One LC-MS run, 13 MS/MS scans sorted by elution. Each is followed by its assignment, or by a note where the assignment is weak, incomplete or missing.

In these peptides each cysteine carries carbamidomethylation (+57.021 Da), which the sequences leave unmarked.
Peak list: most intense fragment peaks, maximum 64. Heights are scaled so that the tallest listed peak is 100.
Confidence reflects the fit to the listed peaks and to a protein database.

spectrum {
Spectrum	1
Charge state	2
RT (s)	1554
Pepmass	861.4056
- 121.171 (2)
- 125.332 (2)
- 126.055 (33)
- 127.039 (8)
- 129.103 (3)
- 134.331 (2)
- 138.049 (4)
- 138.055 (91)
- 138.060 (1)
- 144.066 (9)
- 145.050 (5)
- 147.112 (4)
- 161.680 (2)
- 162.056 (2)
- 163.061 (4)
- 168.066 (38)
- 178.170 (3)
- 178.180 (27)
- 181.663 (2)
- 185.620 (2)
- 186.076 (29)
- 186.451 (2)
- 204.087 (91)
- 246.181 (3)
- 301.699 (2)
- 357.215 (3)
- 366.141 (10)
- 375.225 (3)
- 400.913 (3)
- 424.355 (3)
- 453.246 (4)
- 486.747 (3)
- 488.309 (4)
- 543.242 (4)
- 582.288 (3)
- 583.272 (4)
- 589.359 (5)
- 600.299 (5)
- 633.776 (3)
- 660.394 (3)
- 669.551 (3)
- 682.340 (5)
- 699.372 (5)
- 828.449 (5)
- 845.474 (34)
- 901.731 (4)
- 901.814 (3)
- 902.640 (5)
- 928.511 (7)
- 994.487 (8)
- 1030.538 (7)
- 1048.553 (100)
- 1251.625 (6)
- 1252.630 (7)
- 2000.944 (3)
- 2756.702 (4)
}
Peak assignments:
y1	147.112
y2	246.181
y3	375.225
y4	488.309
y5	589.359
y6	660.394
b6	600.299
b7	699.372
y1-18	129.103
y3-18	357.215
b5-18	453.246
b6-18	582.288
b6-17	583.272
b7-17	682.340
ox HexNAc fragment	138.055
ox HexNAc fragment	144.066
ox HexNAc-2H2O	168.066
ox HexNAc-H2O	186.076
ox HexNAc	204.087
ox HexHexNAc	366.141
Y0	845.474
Y1	1048.553
Y2	1251.625
Y2 iso1	1252.630
Shortlist:
- ANATIEVK with an N-glycan of about 876 Da, composition not settled, very likely, 90%

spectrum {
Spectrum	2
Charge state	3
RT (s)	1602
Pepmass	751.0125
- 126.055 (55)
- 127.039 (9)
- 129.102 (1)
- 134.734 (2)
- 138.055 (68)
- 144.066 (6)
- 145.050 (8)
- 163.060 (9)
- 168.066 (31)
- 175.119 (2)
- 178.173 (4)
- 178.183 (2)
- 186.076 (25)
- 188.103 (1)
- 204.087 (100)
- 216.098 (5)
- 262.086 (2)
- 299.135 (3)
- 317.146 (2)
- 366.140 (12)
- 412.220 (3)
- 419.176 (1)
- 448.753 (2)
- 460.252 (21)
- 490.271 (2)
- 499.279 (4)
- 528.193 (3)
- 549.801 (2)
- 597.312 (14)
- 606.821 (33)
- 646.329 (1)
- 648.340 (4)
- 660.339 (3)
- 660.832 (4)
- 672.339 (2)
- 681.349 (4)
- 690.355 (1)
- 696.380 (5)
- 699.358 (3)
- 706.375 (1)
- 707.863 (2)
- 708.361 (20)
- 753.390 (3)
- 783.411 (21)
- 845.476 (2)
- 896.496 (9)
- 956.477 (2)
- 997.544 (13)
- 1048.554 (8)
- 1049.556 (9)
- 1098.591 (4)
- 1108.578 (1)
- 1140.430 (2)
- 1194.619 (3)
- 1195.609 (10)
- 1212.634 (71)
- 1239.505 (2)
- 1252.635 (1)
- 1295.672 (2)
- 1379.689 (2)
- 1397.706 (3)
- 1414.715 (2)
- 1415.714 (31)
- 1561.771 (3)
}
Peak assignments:
y1	175.119
y4	460.252
y5	597.312
y6	696.380
y7	783.411
y8	896.496
y8^2+	448.753
y9	997.544
y9^2+	499.279
y10	1098.591
y10^2+	549.801
b2	216.098
b3	317.146
b7	753.390
y9-18^2+	490.271
b3-18	299.135
b4-18	412.220
a2	188.103
ox HexNAc fragment	138.055
ox HexNAc fragment	144.066
ox HexNAc-2H2O	168.066
ox HexNAc-H2O	186.076
ox HexNAc	204.087
ox HexHexNAc	366.140
ox Hex2HexNAc	528.193
Y0^2+	606.821
Y1^2+	708.361
Y0	1212.634
Y1	1415.714
Y1+Fuc	1561.771
Shortlist:
- N[Glycan:HexNAc2Hex3Fuc1]TTISVHPSTR, very likely, 90%
Modifications: an N-glycan of composition HexNAc2Hex3Fuc1 on N1
Chemical formula: C90H151N19O47
Precursor error: +6.5 ppm
Matched intensity: 75%
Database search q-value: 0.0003

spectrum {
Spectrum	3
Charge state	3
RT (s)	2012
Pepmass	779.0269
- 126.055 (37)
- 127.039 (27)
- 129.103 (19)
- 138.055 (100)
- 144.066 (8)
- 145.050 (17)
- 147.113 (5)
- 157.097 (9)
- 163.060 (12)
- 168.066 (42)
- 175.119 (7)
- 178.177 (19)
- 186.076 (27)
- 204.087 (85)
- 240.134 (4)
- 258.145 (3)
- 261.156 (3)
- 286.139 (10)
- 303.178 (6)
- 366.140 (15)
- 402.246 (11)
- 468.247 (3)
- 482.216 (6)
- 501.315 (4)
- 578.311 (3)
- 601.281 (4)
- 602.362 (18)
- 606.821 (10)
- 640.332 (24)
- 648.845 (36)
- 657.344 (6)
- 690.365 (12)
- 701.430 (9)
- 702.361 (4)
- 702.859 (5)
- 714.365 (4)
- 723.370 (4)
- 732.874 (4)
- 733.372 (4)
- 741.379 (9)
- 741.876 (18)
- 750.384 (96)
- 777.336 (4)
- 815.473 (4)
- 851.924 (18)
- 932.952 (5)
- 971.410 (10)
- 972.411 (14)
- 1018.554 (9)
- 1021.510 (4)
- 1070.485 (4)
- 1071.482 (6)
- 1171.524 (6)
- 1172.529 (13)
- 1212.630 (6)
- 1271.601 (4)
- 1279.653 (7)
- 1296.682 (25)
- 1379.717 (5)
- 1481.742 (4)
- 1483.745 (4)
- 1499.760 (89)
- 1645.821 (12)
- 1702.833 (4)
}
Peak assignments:
y1	175.119
y2	303.178
y3	402.246
y4	501.315
y5	602.362
y6	701.430
y7	815.473
b4	482.216
ox HexNAc fragment	138.055
ox HexNAc fragment	144.066
ox HexNAc-2H2O	168.066
ox HexNAc-H2O	186.076
ox HexNAc	204.087
ox HexHexNAc	366.140
Y0^2+	648.845
Y1^2+	750.384
Y2^2+	851.924
Y3^2+	932.952
Y0	1296.682
Y1	1499.760
Y1+Fuc	1645.821
Y2	1702.833
Shortlist:
- WTGHN[Glycan:HexNAc2Hex3Fuc1]VTVVQR, very likely, 90%
Modifications: an N-glycan of composition HexNAc2Hex3Fuc1 on N5
Chemical formula: C97H155N21O45
Precursor error: +4.4 ppm
Matched intensity: 62%
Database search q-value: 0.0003

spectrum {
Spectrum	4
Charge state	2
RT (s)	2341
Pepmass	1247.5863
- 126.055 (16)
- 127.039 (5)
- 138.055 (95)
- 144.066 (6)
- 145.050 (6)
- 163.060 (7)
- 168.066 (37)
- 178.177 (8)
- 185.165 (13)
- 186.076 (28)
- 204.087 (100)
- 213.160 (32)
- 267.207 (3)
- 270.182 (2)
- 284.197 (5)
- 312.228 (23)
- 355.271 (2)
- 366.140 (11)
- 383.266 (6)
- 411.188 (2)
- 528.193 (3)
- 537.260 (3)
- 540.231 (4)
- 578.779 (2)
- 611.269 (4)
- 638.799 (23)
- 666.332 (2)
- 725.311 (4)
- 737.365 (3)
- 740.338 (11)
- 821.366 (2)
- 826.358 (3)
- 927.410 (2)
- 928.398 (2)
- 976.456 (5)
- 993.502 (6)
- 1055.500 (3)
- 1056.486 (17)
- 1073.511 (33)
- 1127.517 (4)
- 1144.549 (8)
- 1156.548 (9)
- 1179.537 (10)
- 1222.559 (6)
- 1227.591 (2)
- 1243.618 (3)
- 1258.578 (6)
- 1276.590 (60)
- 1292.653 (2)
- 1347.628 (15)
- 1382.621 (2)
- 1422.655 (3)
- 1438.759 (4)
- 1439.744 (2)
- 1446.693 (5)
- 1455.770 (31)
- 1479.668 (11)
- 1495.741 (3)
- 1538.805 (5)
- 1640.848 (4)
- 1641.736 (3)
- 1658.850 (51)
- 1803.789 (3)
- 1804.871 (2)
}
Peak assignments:
y9	976.456
y10	1073.511
y10^2+	537.260
y11	1144.549
y12	1243.618
b2	213.160
b3	312.228
b4	383.266
y10-18	1055.500
y10-17	1056.486
y11-17	1127.517
a2	185.165
a4	355.271
ox HexNAc fragment	138.055
ox HexNAc fragment	144.066
ox HexNAc-2H2O	168.066
ox HexNAc-H2O	186.076
ox HexNAc	204.087
ox HexHexNAc	366.140
ox Hex2HexNAc	528.193
Y0	1455.770
Y1	1658.850
internal LVA	284.197
internal PPSE	411.188
internal PPSEE	540.231
internal PPSEEA	611.269
Shortlist:
- VLVAPPSEEANTTK with an N-glycan of about 1038 Da, composition not settled, very likely, 90%

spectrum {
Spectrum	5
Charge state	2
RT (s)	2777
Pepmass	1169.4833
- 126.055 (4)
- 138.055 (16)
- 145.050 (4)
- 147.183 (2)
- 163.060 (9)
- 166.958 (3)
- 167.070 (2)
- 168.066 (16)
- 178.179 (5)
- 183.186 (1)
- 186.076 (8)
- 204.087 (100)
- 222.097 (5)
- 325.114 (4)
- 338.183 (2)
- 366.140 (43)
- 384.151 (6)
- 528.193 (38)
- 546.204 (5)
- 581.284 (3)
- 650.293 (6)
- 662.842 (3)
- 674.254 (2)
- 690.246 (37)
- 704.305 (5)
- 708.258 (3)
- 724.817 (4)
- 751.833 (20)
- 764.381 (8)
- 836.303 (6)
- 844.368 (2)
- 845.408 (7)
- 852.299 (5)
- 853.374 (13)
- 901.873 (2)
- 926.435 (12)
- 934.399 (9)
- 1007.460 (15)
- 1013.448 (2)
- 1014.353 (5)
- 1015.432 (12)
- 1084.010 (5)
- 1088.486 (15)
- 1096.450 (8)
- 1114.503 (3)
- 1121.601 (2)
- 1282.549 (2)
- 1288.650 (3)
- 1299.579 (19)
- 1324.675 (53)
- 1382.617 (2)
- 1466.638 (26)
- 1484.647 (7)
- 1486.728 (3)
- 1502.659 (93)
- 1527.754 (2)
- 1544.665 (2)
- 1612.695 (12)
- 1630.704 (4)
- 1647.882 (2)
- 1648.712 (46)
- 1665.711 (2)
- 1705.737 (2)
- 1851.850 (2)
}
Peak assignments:
y2	338.183
y4	581.284
y8	1013.448
y9	1114.503
ox HexNAc fragment	138.055
ox HexNAc-2H2O	168.066
ox HexNAc-H2O	186.076
ox HexNAc	204.087
ox HexHexNAc	366.140
ox Hex2HexNAc	528.193
Y0^2+	650.293
Y1^2+	751.833
Y2^2+	853.374
Y3^2+	934.399
Y4^2+	1015.432
Y5^2+	1096.450
Y0	1299.579
Y1	1502.659
Y1+Fuc	1648.712
Y2	1705.737
Shortlist:
- N[Glycan:HexNAc2Hex3Fuc1]ATGM[Oxidation]EVGWYR, very likely, 90%
Modifications: an N-glycan of composition HexNAc2Hex3Fuc1 on N1 and oxidation on M5
Chemical formula: C96H148N18O47S
Precursor error: +2.4 ppm
Matched intensity: 60%
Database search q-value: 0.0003

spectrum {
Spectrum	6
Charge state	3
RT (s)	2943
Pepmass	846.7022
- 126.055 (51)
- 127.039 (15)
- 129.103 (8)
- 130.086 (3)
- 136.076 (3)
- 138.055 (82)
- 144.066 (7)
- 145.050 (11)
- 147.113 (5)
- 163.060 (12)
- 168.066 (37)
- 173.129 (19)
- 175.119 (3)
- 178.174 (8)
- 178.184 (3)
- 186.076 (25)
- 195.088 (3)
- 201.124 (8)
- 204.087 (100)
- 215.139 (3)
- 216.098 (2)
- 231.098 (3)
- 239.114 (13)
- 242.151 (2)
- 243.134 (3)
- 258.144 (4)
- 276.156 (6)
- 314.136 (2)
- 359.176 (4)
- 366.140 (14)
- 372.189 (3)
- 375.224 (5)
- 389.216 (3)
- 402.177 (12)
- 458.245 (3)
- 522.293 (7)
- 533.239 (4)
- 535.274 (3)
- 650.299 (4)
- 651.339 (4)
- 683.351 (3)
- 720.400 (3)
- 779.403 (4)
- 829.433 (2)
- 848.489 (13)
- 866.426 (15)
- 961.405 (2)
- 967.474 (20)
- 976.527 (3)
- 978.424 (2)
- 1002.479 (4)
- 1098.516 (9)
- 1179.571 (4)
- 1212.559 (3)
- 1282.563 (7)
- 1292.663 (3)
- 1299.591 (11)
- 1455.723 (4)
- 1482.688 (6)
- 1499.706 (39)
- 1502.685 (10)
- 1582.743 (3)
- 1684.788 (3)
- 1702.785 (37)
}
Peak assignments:
y1	147.113
y2	276.156
y3	375.224
y4	522.293
y5	651.339
y7	866.426
y8	967.474
y9	1098.516
y10	1212.559
y11	1299.591
y11^2+	650.299
b2	201.124
b5	533.239
b9	978.424
y1-18	129.103
y1-17	130.086
y2-18	258.144
y11-17	1282.563
a2	173.129
ox HexNAc fragment	138.055
ox HexNAc fragment	144.066
ox HexNAc-2H2O	168.066
ox HexNAc-H2O	186.076
ox HexNAc	204.087
ox HexHexNAc	366.140
Y0	1499.706
Y1	1702.785
internal SQ	216.098
Shortlist:
- SISNMTSQEFVEK carrying about 1038 Da of N-glycan of unsettled composition, very likely, 90%

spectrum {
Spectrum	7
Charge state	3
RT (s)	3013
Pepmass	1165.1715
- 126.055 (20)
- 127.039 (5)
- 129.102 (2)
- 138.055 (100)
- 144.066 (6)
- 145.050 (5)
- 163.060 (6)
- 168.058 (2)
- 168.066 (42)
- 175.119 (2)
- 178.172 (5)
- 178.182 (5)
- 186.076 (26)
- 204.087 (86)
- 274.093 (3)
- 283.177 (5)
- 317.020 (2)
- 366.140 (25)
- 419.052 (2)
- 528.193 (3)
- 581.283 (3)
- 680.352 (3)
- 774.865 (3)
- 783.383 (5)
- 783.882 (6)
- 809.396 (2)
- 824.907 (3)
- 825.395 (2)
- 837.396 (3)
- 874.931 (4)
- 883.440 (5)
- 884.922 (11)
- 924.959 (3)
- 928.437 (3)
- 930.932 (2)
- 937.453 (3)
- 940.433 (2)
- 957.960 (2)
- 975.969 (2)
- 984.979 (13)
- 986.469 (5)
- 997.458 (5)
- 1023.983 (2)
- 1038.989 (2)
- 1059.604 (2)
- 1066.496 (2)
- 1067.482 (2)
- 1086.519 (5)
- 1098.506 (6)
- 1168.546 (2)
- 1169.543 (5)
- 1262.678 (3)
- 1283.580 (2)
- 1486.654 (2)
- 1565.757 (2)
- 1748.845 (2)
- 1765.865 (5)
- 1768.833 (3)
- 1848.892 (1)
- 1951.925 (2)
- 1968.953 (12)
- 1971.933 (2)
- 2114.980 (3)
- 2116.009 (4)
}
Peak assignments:
y1	175.119
y4	581.283
y5	680.352
y6	809.396
y7	940.433
y8	997.458
y9	1098.506
y10	1169.543
y11	1283.580
y14	1565.757
y14^2+	783.383
b11	1086.519
y14-17^2+	774.865
ox HexNAc fragment	138.055
ox HexNAc fragment	144.066
ox HexNAc-2H2O	168.066
ox HexNAc-H2O	186.076
ox HexNAc	204.087
ox HexHexNAc	366.140
ox Hex2HexNAc	528.193
Y0^2+	883.440
Y1^2+	984.979
Y0	1765.865
Y1	1968.953
internal PGK	283.177
y14^2+ iso1	783.882
Shortlist:
- ISPGKNATGMEVGWYR with an N-glycan of about 1728 Da, composition not settled, very likely, 90%

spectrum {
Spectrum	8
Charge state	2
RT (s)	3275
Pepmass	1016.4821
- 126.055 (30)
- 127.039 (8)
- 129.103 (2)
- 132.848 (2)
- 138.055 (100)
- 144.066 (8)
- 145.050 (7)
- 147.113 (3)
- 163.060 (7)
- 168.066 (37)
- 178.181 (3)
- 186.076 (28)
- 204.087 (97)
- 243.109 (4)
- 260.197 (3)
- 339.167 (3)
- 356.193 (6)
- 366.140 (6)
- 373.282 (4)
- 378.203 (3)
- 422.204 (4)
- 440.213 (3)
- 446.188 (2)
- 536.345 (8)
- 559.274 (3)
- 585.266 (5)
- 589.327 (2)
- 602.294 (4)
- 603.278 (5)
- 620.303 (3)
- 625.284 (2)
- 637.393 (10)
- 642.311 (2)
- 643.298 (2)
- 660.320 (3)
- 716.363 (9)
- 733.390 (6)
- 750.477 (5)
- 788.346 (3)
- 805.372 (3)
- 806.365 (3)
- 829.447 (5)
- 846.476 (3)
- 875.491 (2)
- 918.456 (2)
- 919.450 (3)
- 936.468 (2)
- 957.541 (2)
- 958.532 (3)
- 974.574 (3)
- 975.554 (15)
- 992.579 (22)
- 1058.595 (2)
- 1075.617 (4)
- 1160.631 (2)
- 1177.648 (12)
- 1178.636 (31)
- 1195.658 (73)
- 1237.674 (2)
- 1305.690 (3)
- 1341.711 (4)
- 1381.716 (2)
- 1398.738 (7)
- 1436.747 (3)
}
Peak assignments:
y1	147.113
y2	260.197
y3	373.282
y4	536.345
y5	637.393
y6	750.477
b2	243.109
b3	356.193
b5	620.303
b6	733.390
b7	846.476
y1-18	129.103
b3-17	339.167
b4-17	440.213
b5-18	602.294
b5-17	603.278
b6-17	716.363
b7-17	829.447
ox HexNAc fragment	138.055
ox HexNAc fragment	144.066
ox HexNAc-2H2O	168.066
ox HexNAc-H2O	186.076
ox HexNAc	204.087
ox HexHexNAc	366.140
Y0	992.579
Y1	1195.658
Y1+Fuc	1341.711
Y2	1398.738
internal ITY	378.203
Shortlist:
- QN[Glycan:HexNAc2Hex3Fuc1]ITYLLK at M+1, very likely, 90%
Modifications: an N-glycan of composition HexNAc2Hex3Fuc1 on N2
Chemical formula: C86H143N13O42
Matched intensity: 72%
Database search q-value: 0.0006

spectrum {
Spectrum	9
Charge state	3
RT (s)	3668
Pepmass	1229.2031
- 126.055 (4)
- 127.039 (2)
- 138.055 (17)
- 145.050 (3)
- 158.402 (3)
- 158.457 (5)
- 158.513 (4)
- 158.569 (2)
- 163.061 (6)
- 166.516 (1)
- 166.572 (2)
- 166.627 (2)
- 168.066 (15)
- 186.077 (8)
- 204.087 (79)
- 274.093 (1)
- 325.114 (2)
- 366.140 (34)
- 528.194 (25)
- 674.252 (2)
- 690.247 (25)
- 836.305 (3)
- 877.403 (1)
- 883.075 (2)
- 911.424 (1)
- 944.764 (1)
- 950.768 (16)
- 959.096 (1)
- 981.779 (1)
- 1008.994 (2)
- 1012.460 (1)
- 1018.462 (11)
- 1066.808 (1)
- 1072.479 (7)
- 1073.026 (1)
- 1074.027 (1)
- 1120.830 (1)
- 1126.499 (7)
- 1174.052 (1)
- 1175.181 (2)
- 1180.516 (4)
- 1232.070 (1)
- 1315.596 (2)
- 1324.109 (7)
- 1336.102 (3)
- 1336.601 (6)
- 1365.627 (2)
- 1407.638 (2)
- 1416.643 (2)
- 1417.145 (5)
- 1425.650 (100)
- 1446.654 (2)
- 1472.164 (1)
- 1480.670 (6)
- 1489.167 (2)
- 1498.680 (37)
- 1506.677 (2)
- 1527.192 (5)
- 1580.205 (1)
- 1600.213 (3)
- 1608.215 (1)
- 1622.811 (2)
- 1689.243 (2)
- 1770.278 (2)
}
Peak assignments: -
Shortlist: unassigned

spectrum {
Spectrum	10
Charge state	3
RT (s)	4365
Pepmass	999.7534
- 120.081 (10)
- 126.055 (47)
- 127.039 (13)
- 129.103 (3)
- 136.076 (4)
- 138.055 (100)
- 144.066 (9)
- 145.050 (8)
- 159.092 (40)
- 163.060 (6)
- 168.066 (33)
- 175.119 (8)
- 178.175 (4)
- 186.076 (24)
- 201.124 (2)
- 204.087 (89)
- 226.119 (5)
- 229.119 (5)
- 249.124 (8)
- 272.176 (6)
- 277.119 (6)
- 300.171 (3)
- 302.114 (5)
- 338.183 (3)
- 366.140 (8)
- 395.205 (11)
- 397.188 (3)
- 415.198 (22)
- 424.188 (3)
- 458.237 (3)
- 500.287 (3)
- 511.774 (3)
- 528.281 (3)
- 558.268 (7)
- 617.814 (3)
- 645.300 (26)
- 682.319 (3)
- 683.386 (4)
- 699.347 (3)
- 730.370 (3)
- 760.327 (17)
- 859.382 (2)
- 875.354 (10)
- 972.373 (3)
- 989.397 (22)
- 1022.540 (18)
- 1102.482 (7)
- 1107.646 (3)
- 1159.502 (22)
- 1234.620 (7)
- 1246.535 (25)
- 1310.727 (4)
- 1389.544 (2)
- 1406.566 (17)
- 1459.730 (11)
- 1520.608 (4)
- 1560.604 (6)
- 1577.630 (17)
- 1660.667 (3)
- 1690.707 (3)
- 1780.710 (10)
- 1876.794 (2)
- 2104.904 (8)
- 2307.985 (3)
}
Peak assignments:
y1	175.119
y2	338.183
y3	395.205
y4	558.268
y5	645.300
y6	760.327
y7	875.354
y8	989.397
y9	1102.482
y10	1159.502
y11	1246.535
y12	1406.566
y13	1520.608
y14	1577.630
y15	1690.707
y16	1876.794
b2	229.119
b3	415.198
b4	528.281
b6	699.347
b7	859.382
y8-17	972.373
y12-17	1389.544
y14-17	1560.604
b3-18	397.188
b6-17	682.319
a2	201.124
a4	500.287
ox HexNAc fragment	138.055
ox HexNAc fragment	144.066
ox HexNAc-2H2O	168.066
ox HexNAc-H2O	186.076
ox HexNAc	204.087
ox HexHexNAc	366.140
Y0	2104.904
Y1	2307.985
internal WL-28	272.176
internal WL	300.171
internal DW	302.114
Y immonium	136.076
W immonium	159.092
Shortlist:
- LDWLGNCSGLNDDSYGYR, glycosylated (about 892 Da of glycan, composition uncertain), very likely, 90%

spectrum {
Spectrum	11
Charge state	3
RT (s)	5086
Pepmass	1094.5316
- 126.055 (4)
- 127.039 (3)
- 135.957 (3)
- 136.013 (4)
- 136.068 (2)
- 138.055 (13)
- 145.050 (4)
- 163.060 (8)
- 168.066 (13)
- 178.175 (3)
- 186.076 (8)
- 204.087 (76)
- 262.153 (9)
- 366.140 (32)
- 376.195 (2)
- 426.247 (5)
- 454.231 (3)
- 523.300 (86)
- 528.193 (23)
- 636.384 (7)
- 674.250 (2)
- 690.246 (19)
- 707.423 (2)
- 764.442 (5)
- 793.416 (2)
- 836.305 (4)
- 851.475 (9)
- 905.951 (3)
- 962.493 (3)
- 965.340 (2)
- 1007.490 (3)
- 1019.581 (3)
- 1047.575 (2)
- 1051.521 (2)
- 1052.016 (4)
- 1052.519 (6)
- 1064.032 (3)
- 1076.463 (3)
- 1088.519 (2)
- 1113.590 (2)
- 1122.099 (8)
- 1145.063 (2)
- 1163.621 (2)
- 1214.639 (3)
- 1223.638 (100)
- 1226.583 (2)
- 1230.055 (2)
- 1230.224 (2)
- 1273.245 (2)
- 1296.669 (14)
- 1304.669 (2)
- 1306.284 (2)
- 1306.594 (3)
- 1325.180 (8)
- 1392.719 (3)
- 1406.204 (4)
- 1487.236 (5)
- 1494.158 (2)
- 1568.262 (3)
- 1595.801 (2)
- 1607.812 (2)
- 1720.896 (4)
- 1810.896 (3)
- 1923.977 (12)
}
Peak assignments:
y4	426.247
y5	523.300
y5^2+	262.153
y6	636.384
y7	707.423
y8	764.442
y9	851.475
b5	454.231
b8	793.416
b10	1019.581
b13	1392.719
b16	1607.812
b17	1720.896
ox HexNAc fragment	138.055
ox HexNAc-2H2O	168.066
ox HexNAc-H2O	186.076
ox HexNAc	204.087
ox HexHexNAc	366.140
ox Hex2HexNAc	528.193
Y0^2+	1122.099
Y1^2+	1223.638
Y1+Fuc^2+	1296.669
Y2^2+	1325.180
Y3^2+	1406.204
Y4^2+	1487.236
Y5^2+	1568.262
Shortlist:
- IGPGEPLELLCN[Glycan:HexNAc2Hex3Fuc1]VSGALPPPGR, very likely, 90%
Modifications: an N-glycan of composition HexNAc2Hex3Fuc1 on N12
Chemical formula: C139H229N29O59S
Precursor error: +6.0 ppm
Matched intensity: 77%
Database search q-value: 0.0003

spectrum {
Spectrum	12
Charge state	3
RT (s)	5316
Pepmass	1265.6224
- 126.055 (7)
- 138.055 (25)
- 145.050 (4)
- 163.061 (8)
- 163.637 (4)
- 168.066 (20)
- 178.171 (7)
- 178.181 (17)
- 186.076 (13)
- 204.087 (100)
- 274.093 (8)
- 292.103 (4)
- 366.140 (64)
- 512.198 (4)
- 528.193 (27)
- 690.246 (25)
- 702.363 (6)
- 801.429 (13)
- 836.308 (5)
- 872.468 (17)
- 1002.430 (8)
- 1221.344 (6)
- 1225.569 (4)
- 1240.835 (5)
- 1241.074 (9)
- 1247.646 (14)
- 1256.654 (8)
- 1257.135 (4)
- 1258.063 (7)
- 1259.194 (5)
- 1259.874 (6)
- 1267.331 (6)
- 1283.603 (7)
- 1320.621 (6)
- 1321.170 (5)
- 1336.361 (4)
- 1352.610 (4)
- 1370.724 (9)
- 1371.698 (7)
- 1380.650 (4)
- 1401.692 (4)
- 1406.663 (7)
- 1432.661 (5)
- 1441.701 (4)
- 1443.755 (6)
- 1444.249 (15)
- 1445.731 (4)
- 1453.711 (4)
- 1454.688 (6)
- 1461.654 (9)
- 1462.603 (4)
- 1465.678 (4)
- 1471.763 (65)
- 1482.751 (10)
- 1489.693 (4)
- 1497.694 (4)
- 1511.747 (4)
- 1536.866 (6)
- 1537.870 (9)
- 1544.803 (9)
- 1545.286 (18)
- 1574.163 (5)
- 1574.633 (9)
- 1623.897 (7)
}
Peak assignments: -
Shortlist: unassigned

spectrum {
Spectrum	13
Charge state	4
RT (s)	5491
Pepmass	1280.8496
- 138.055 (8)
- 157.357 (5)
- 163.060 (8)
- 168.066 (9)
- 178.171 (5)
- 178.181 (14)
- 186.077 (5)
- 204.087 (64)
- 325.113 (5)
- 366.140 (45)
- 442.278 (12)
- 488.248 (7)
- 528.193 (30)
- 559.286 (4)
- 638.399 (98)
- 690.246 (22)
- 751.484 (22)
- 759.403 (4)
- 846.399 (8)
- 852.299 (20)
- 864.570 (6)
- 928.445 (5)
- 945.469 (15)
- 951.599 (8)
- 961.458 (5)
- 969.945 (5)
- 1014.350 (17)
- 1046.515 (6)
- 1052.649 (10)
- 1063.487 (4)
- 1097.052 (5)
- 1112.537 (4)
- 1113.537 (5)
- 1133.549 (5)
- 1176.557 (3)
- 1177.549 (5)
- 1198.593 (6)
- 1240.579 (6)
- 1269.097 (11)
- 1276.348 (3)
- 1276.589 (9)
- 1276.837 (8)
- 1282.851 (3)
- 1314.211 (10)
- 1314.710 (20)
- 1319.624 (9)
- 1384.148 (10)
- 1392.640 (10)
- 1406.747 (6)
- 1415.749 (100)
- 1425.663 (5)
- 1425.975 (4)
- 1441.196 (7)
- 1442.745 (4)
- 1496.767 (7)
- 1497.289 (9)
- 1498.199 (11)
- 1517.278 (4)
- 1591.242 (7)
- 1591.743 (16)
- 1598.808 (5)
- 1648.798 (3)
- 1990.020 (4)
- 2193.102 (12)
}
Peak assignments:
y4	442.278
y6	638.399
y7	751.484
y8	864.570
y9	951.599
y10	1052.649
b20	1990.020
ox HexNAc fragment	138.055
ox HexNAc-2H2O	168.066
ox HexNAc-H2O	186.077
ox HexNAc	204.087
ox HexHexNAc	366.140
ox Hex2HexNAc	528.193
Y0^2+	1314.211
Y1^2+	1415.749
Y2^2+	1517.278
Y0^2+ iso1	1314.710
Shortlist:
- SVSVAAGDSTVLNCTLTSLLPVGPIR, glycosylated (about 2491 Da of glycan, composition uncertain), taking the precursor as the M+2 isotope peak, very likely, 90%

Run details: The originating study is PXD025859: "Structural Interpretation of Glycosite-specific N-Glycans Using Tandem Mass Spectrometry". The study develops StrucGP, an algorithm for interpreting site-specific N-glycan structures on intact glycopeptides from tandem mass spectra. Intact glycopeptides from mouse brain, Drosophila cells and a mixture of four standard glycoproteins were analysed, using different combinations of desalting and enrichment columns and exoglycosidase digestions (sialidase, fucosidase, hexosaminidase, galactosidase) to validate the structure assignments. The sample: organism: Mus musculus; material: brain; treatment: hexosaminidase. Digestion enzyme: trypsin. Instrument: Orbitrap Fusion Lumos, HCD.